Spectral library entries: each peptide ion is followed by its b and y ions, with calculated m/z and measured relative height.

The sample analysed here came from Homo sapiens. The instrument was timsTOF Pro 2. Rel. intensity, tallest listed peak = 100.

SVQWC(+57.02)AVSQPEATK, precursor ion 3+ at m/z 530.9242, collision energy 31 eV
'760.3835','100' <y(7)>
'319.1976','38' <y(3)>
'661.2762','36' <b(5)>
'545.2930','36' <y(5)>
'732.3134','28' <b(6)>
'501.2456','26' <b(4)>
'430.2296','24' <y(8)^2>

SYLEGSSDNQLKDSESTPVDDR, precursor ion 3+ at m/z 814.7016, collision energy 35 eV
'1096.5011','100' <y(20)^2>
'290.1459','84' <y(2)>
'251.1026','82' <b(2)>
'364.1867','80' <b(3)>
'975.4378','76' <y(18)^2>
'601.2940','69' <y(5)>
'789.3737','69' <y(7)>
'724.3148','41' <b(7)>
'1039.9591','41' <y(19)^2>
'624.7888','13' <y(11)^2>

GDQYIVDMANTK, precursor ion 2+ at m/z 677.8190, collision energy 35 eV
'778.3763','100' <y(7)>
'679.3079','87' <y(6)>
'891.4604','68' <y(8)>
'464.1776','63' <b(4)>
'564.2810','48' <y(5)>
'301.1143','48' <b(3)>
'248.1605','46' <y(2)>
'362.2034','43' <y(3)>
'791.3570','33' <b(7)>
'1054.5238','27' <y(9)>
'577.2617','15' <b(5)>

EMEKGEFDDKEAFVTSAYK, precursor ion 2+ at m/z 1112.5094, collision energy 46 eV
'381.2133','100' <y(3)>
'704.2920','82' <b(6)>
'1015.5095','69' <y(9)>
'575.2494','54' <b(5)>
'1081.4143','34' <b(9)>
'1258.6313','25' <y(11)>

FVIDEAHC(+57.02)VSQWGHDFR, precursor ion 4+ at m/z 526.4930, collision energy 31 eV
'817.3740','100' <y(6)>
'322.1874','86' <y(2)>
'574.2732','82' <y(4)>
'316.1510','73' <y(5)^2>
'928.9103','73' <y(15)^2>
'631.2947','72' <y(5)>
'675.3348','62' <b(6)>
'566.2701','61' <y(9)^2>
'437.2143','60' <y(3)>
'1032.4646','59' <y(8)>
'1291.5637','59' <y(10)>
'646.2855','58' <y(10)^2>
'714.8149','48' <y(11)^2>
'872.3682','43' <y(14)^2>
'1131.5330','39' <y(9)>

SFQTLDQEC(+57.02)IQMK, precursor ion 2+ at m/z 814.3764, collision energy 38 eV
'363.1663','100' <b(3)>
'464.2140','72' <b(4)>
'406.2119','68' <y(3)>
'679.3266','66' <y(5)>
'1222.5409','66' <b(10)>
'692.3250','48' <b(6)>
'519.2960','47' <y(4)>
'936.4277','44' <y(7)>
'1051.4547','40' <y(8)>
'1164.5388','32' <y(9)>
'949.4261','32' <b(8)>
'808.3692','23' <y(6)>
'1265.5864','20' <y(10)>